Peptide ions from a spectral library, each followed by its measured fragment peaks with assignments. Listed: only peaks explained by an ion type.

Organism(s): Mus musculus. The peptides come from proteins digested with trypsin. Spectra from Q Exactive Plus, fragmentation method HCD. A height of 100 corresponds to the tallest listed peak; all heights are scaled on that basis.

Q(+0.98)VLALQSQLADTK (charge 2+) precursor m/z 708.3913
<pre>
101.0713 Th / 15 imm. Q
102.0551 Th / 17 a1
129.1022 Th / 38 y1-H2O
130.0862 Th / 15 y1-NH3
147.1125 Th / 26 y1
157.1332 Th / 16 internal LA-CO
185.1280 Th / 25 internal LA
201.1228 Th / 100 a2
211.1074 Th / 19 b2-H2O
213.1590 Th / 5 internal VL
216.0971 Th / 14 internal QS
217.0806 Th / 13 internal DT
229.1179 Th / 84 b2
242.1499 Th / 16 internal LQ
248.1597 Th / 38 y2
313.1872 Th / 8 internal ALQ
324.1912 Th / 59 b3-H2O
329.1804 Th / 9 y6-H2O^2
342.2021 Th / 37 b3
363.1855 Th / 14 y3
395.2278 Th / 30 b4-H2O
413.2398 Th / 27 b4
434.2244 Th / 23 y4
547.3082 Th / 22 y5
675.3698 Th / 9 y6
762.3989 Th / 68 y7
872.4445 Th / 11 y8-H2O
873.4319 Th / 32 y8-NH3
890.4537 Th / 44 y8
1003.5413 Th / 55 y9
1074.5807 Th / 53 y10
</pre>
Estimated probability: 99%